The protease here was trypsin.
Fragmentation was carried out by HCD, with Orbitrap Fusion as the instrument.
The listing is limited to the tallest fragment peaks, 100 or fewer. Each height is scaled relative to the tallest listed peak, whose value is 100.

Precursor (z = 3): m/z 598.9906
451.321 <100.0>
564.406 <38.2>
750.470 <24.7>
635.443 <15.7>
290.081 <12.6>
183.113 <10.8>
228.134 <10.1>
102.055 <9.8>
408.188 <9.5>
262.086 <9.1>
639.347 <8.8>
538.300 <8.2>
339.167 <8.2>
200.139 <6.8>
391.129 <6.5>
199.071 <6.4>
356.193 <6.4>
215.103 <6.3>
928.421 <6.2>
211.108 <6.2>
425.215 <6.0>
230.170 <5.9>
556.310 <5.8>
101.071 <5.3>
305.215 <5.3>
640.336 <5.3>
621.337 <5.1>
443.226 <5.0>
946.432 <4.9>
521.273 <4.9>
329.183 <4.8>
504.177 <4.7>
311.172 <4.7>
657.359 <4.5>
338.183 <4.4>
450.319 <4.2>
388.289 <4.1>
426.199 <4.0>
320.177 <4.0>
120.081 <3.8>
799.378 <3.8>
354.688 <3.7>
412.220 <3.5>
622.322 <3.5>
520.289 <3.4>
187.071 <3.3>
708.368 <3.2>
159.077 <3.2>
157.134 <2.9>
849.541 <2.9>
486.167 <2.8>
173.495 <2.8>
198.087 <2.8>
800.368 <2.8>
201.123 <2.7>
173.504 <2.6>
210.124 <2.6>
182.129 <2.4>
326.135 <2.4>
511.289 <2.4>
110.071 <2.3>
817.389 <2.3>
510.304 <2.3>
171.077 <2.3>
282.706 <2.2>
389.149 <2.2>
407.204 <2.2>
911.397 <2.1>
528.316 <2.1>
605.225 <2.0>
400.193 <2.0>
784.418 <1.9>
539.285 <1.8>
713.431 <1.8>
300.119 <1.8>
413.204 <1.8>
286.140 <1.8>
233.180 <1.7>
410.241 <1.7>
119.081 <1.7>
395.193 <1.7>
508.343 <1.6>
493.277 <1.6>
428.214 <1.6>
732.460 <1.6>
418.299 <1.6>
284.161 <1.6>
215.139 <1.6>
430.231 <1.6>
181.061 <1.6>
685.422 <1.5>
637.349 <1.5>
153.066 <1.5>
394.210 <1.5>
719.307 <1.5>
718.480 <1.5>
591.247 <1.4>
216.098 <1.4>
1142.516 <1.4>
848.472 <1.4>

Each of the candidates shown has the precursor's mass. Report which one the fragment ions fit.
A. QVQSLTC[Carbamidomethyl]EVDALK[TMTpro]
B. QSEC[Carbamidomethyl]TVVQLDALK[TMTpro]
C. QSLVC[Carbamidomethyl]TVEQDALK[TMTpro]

A
Matched ions (b and y): 14 for A, 6 for B and 7 for C.

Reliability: secure
Fragment ions:
451.321	y1
564.406	y2
282.706	y2^2+
635.443	y3
750.470	y4
849.541	y5
784.418	y11^2+
228.134	b2
356.193	b3
443.226	b4
556.310	b5
657.359	b6
817.389	b7
946.432	b8
732.460	y4-H2O
210.124	b2-H2O
211.108	b2-NH3
338.183	b3-H2O
339.167	b3-NH3
425.215	b4-H2O
426.199	b4-NH3
538.300	b5-H2O
539.285	b5-NH3
639.347	b6-H2O
640.336	b6-NH3
799.378	b7-H2O
800.368	b7-NH3
928.421	b8-H2O
1142.516	b10-H2O
101.071	a1
200.139	a2
528.316	a5
159.077	int DA-CO
183.113	int SL-H2O
187.071	int DA
198.087	int QS-H2O
201.123	int SL
215.103	int VD
215.139	int LT
216.098	int QS
262.086	int TC[Carbamidomethyl]
286.140	int VDA
290.081	int C[Carbamidomethyl]E
311.172	int QSL-H2O
329.183	int QSL
389.149	int C[Carbamidomethyl]EV
391.129	int TC[Carbamidomethyl]E
430.231	int QSLT
504.177	int C[Carbamidomethyl]EVD
102.055	immonium E
305.215	tag ion